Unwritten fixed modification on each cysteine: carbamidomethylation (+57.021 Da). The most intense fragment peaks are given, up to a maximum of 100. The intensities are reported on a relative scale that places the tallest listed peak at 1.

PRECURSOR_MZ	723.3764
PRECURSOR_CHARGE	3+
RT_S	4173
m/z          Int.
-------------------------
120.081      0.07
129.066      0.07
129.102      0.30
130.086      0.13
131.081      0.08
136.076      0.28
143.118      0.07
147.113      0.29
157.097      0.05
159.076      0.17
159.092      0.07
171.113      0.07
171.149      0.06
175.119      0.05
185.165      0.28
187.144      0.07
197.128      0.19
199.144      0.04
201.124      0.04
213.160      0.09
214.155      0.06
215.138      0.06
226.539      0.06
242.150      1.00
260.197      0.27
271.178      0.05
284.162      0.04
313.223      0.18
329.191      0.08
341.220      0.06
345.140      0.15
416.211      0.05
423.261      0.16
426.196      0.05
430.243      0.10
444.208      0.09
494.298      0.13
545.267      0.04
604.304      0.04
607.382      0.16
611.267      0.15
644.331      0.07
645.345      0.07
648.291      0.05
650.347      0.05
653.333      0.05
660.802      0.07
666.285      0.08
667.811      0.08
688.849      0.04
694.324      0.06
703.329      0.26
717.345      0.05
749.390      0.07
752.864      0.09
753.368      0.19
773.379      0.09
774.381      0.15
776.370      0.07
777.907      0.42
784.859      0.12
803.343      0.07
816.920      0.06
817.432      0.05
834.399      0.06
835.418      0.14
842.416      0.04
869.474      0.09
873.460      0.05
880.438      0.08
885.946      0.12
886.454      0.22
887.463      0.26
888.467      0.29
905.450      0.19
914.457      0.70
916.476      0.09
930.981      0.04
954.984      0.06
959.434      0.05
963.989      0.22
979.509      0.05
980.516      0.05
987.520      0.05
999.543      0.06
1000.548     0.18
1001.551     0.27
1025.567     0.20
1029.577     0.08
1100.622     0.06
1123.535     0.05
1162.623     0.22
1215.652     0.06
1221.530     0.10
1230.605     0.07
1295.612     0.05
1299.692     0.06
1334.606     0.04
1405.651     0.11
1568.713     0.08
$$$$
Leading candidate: AGLVGTDGPTHHGVFDIAYLK
Reliability: secure
Modifications: none
Intensity explained: 54%
Cleavages seen: 16 of 20
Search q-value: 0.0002
Source protein: 1-deoxy-D-xylulose-5-phosphate synthase (dxs, H9U9M2)
Position in protein: 416-436
Organism: Fervidobacterium pennivorans
Order not fixed by the main ion series: A1-G2, P9-T10, G13-V14, F15-D16
Fragment assignments:
mz,ion
147.113,y1
260.197,y2
423.261,y3
494.298,y4
607.382,y5
869.474,y7
1025.567,y9
1162.623,y10
1299.692,y11
650.347,y11(2+)
749.390,y13(2+)
777.907,y14(2+)
835.418,y15(2+)
885.946,y16(2+)
914.457,y17(2+)
963.989,y18(2+)
129.066,b2
242.150,b3
341.220,b4
129.102,y1-18
130.086,y1-17
905.450,y17-18(2+)
214.155,a3
313.223,a4
131.081,int. GT-28
143.118,int. GL-28
157.097,int. VG
159.076,int. GT
171.113,int. GL
185.165,int. LV-28
213.160,int. LV
120.081,imm F
136.076,imm Y
886.454,y16(2+) 13C

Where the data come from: The analysed material came from Fervidobacterium pennivorans DSM 9078. Conditions of this sample: strain: DSM 9078; genome: CP003260. Enzyme: trypsin. Acquisition instrument: Orbitrap Exploris 480.